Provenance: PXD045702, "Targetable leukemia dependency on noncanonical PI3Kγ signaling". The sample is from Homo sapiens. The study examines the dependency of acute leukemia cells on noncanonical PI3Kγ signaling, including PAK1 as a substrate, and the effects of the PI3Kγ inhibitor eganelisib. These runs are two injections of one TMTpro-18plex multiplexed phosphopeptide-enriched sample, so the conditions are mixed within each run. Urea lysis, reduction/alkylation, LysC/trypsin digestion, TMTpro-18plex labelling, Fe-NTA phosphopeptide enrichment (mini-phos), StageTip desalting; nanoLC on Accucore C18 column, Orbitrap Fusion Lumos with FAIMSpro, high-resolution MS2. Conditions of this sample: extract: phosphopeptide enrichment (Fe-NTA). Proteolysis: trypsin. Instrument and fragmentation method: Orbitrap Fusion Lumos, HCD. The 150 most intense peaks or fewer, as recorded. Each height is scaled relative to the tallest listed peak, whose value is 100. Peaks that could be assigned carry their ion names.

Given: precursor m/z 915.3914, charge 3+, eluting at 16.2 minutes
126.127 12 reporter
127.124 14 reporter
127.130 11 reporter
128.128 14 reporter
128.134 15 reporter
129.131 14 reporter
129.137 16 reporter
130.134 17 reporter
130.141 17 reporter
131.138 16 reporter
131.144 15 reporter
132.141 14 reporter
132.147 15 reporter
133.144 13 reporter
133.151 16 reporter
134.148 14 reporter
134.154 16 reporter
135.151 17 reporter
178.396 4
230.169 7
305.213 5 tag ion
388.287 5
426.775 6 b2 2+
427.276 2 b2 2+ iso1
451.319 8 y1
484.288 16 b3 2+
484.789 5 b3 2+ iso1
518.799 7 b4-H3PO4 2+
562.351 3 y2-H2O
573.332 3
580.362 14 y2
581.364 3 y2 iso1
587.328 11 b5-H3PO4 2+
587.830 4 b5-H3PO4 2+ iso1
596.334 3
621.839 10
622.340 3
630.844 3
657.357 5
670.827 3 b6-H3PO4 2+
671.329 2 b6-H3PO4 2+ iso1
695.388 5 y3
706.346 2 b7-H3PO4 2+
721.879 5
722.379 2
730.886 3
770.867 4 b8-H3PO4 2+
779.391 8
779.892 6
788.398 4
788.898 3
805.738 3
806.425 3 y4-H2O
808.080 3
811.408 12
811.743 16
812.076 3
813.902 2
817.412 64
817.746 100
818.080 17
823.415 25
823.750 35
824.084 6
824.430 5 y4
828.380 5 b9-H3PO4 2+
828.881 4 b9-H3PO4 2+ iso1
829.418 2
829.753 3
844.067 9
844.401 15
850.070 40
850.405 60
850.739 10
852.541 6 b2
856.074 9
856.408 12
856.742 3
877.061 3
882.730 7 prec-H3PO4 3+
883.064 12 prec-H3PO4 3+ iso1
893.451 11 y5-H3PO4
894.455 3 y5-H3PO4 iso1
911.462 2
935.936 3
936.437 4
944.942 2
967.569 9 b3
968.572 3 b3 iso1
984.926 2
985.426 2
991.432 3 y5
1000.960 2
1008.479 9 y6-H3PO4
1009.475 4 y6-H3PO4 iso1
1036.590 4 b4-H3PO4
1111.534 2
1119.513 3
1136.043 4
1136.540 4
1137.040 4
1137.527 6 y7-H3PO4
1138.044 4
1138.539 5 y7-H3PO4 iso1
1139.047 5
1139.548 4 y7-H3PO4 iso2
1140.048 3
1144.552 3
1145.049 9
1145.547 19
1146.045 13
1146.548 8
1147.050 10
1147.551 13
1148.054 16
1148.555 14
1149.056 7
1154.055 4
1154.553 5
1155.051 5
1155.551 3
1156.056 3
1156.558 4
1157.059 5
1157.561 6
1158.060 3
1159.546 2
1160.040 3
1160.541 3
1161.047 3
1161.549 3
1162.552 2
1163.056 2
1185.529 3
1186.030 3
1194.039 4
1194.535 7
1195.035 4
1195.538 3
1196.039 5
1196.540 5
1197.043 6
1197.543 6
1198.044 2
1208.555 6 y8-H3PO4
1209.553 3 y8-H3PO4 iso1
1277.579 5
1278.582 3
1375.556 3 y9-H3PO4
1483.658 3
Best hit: [+304.2071]-K[+304.2071]DDS[+79.9663]HS[+79.9663]AEDS[+79.9663]EDEK[+304.2071]
Confidence: 99%
Modified residues: a TMTpro tag on the N-terminus, a TMTpro tag on K1, phosphorylation on S4, phosphorylation on S6, phosphorylation on S10 and a TMTpro tag on K14
Theoretical neutral mass: 2743.1486 Da
Bond coverage: 7 of 13
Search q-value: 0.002
Protein: Nuclear ubiquitous casein and cyclin-dependent kinase substrate 1 (NUCKS1, Q9H1E3)
Protein positions: 70-83
Organism: Homo sapiens
Neutral mass: 2743.152 Da
Residues whose order the peaks leave open: K1-D2, S4-D9